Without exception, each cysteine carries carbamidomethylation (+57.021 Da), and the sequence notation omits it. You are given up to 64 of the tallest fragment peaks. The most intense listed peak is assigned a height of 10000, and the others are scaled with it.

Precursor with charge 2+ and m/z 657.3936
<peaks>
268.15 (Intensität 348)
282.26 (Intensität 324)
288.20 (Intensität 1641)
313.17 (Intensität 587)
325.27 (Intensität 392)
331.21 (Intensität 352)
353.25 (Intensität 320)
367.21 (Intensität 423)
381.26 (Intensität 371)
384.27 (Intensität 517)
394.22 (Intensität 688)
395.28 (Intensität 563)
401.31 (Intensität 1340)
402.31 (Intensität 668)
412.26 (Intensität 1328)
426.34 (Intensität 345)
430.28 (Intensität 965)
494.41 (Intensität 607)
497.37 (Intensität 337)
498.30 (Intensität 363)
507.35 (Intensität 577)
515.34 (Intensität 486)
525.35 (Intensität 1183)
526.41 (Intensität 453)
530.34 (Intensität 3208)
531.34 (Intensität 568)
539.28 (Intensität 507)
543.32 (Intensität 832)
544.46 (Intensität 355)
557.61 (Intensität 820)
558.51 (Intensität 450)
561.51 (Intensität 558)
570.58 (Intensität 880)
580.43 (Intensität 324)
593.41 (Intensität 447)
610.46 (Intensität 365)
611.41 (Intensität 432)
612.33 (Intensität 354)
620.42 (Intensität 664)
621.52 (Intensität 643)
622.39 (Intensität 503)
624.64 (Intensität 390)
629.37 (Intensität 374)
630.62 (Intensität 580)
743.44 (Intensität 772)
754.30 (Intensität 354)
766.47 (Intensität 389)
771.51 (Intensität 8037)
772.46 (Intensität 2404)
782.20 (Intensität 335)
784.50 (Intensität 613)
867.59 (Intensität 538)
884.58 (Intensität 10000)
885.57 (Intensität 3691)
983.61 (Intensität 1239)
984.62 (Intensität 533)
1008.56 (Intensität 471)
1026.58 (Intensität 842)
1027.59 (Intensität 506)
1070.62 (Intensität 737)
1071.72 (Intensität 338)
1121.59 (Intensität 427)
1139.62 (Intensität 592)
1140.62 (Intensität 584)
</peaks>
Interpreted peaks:
- y2, 288.20
- y3, 401.31
- y4, 530.34
- y6, 771.51
- y7, 884.58
- y8, 983.61
- y9, 1070.62
- b4, 331.21
- b5, 430.28
- b6, 543.32
- b8, 784.50
- b10, 1026.58
- y3-NH3, 384.27
- y7-NH3, 867.59
- y10-H2O^2, 570.58
- b4-H2O, 313.17
- b5-H2O, 412.26
- b6-H2O, 525.35
- b8-H2O, 766.47
- b10-H2O, 1008.56
- b11-H2O, 1121.59
- a6, 515.34
- b6-H2O iso1, 526.41
- y4 iso1, 531.34
- b6 iso1, 544.46
- y6 iso1, 772.46
- y7 iso1, 885.57
- y8 iso1, 984.62
- b10 iso1, 1027.59
- y9 iso1, 1071.72
Plausible peptides:
#1 VGSSVLLQELLR: almost certain, 99%
Formula: C58H104N16O18; Theoretical neutral mass: 1312.7715 Da; Backbone bonds with an ion: 7 of 11; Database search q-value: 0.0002; Measured neutral mass: 1312.773 Da; Order taken from the database: V1-S3, L7-Q8, L11-R12

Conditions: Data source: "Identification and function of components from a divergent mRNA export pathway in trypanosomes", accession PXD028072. The sample analysed here came from Trypanosoma cruzi Dm28c. Conditions of this sample: strain: Dm28c; genotype: wild type. The proteins had been digested by trypsin. Spectra were acquired on LTQ Orbitrap XL ETD. Fragments were measured at unit resolution, so match them within 0.5 m/z.